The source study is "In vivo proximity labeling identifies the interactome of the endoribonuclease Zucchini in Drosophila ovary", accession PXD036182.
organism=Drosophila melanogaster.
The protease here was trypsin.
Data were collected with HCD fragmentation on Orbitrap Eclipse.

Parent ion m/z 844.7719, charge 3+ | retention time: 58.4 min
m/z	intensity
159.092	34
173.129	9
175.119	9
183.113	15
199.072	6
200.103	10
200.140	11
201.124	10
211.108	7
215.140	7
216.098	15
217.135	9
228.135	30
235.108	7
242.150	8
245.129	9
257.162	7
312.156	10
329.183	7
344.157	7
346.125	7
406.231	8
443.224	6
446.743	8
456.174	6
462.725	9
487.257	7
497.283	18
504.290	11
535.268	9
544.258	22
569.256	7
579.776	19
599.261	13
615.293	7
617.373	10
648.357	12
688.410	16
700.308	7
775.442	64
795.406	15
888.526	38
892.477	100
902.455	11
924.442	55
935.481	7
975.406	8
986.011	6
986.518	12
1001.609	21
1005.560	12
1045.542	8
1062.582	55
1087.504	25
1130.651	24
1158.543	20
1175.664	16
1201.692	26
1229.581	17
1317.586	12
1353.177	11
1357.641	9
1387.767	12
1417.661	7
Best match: VVDHTTAAEYAAQLGIPFLETSAK, 99%
Formula: C114H178N28O37
Calculated monoisotopic mass: 2531.2908 Da
Mass error: +1.2 ppm
Share of listed intensity explained: 48%
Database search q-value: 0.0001
Protein match: FI01544p (Rab1, O18332)
Location: 133-156
Protein's organism: Drosophila melanogaster
Residues whose order the peaks leave open: V1-A8, P17-F18, T21-K24
Fragment annotation:
y8 892.477
b9 924.442
y10 1062.582
b10 1087.504
b10²⁺ 544.258
b11 1158.543
b11²⁺ 579.776
b12 1229.581
y11 1175.664
b8 795.406
y6 648.357
y9 1005.560
y2-H2O 200.140
internal-AQ 200.103
y2-NH3 201.124
y5 535.268
internal-PF 245.129
internal-PF-CO 217.135
b9²⁺ 462.725
b13 1357.641
internal-QL 242.150
y4 406.231
y8²⁺ 446.743
internal-PFLE 487.257
b12²⁺ 615.293
internal-YA 235.108
Looks chimeric with: INTNQVGYYRVNYGSEQWAELISALKNSR (4+), giving y1 175.119, b2 228.135, b3 329.183, b4 443.224, y4 504.290, y5 617.373, y6 688.410, y7 775.442, y8 888.526, y9 1001.609, y10 1130.651, y11 1201.692, y12 1387.767